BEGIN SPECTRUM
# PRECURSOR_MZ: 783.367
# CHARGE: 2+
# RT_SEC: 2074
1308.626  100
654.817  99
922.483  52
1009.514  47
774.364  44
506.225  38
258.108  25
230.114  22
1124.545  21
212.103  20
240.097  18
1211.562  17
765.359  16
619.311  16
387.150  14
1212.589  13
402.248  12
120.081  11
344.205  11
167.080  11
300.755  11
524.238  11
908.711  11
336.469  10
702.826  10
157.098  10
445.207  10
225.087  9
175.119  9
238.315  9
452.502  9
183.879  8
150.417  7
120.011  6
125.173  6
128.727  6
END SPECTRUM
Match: QEPSDSPM(+31.99)FIINR (85%)
Modifications: dioxidation on M8
Formula: C66H104N18O24S
Calculated mass: 1564.7192 Da
Bond coverage: 6 of 12
Protein match: Desmoglein-1 (DSG1, Q02413)
Observed mass: 1564.719 Da
Order taken from the database: Q1-E2, P3-S4, P7-I10, I11-N12
Fragment ions:
120.08 → immonium F
175.12 → y1
230.11 → a2
240.10 → b2-18
258.11 → b2
387.15 → PSDS internal
402.25 → y3
654.82 → y11^2+
774.36 → precursor-18^2+
922.48 → y7
1009.51 → y8
1124.55 → y9
1308.63 → y11

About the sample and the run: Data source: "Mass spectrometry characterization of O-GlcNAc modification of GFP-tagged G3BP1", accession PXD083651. The study's record names Homo sapiens and Rattus norvegicus. Adenoviral EGFP-G3BP1 in H9c2 cells, GFP-Trap immunoprecipitation, SDS-PAGE, excised ~79 kDa doublet (bands a-b), in-gel trypsin digestion, C18 desalting; nanoLC on Orbitrap Fusion Lumos, data-dependent HCD-triggered EThcD (HexNAc oxonium ion triggered). Sample conditions: strain: H9c2; material: cardiomyoblast cells, GFP-Trap eluate gel band; genotype: overexpression of human EGFP-G3BP1 (adenovirus); dose: MOI 50; time: 24 h after transduction; medium: DMEM with 10% fetal bovine serum; extract: GFP-Trap pull-down, in-gel trypsin digest; fraction: gel bands a-b (~79 kDa doublet). For digestion, trypsin was used. Acquisition: HCD on Orbitrap Fusion Lumos.